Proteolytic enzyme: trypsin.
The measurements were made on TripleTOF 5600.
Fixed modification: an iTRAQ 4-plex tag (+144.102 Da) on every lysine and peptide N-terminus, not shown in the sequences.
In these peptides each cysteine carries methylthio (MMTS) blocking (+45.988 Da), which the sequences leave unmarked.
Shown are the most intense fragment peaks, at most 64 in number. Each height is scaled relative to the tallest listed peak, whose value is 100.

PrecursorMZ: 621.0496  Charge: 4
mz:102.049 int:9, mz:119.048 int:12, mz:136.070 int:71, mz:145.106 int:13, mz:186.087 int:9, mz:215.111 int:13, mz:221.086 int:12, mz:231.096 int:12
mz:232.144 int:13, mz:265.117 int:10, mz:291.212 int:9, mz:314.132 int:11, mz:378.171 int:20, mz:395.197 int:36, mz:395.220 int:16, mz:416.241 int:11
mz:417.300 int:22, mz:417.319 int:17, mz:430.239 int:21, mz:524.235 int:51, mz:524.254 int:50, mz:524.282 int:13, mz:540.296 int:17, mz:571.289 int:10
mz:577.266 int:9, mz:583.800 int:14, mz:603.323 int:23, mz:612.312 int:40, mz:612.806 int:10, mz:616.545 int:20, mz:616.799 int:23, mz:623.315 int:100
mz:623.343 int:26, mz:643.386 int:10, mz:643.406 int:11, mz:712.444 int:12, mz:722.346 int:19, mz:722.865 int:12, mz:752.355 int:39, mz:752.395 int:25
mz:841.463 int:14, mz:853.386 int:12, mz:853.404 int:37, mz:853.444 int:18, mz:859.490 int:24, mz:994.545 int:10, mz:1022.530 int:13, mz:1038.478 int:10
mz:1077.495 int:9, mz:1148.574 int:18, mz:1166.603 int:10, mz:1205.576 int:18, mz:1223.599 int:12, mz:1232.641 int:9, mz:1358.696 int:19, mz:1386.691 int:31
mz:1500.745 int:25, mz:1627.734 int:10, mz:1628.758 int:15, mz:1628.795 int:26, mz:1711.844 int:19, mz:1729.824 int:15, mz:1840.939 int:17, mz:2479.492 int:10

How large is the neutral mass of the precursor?
The neutral mass is 2480.169 Da, from (m/z − 1.00728) × 4.

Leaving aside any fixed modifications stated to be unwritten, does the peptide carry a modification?
No reportable modification.

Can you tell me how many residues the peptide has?
It contains 20 residues.

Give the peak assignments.
232.14: y2 +GR; 395.20: y3 +Y; 524.25: y4 +E; 623.32: y5 +V; 752.36: y6 +E; 853.40: y7 +T; 1038.48: y9 +GQ; 417.30: b1 +K; 643.41: b3 +PE; 859.49: b5 +SE; 430.24: b5²⁺; 1022.53: b6 +Y; 1166.60: b8 +GS; 583.80: b8²⁺; 1223.60: b9 +G; 612.31: b9²⁺; 1386.69: b10 +Y; 722.35: b11²⁺ +G; 1500.75: b12 +G; 1628.80: b13 +Q; 1729.82: b14 +T; 215.11: y2-NH3; 378.17: y3-NH3; 1077.50: y10-H2O; 841.46: b5-H2O; 1148.57: b8-H2O; 1711.84: b14-H2O; 994.55: a6; 616.55: precursor-H2O⁴⁺; 616.80: precursor-NH3⁴⁺; 186.09: internal-GQ; 231.10: internal-TE; 314.13: internal-PES

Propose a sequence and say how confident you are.
1. KPESEYGSGYGGQTEVEYGR | confident, 99%

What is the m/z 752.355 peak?
At m/z 752.355 the ion is y6, which denotes the last 6 residues (EVEYGR), charge 1+.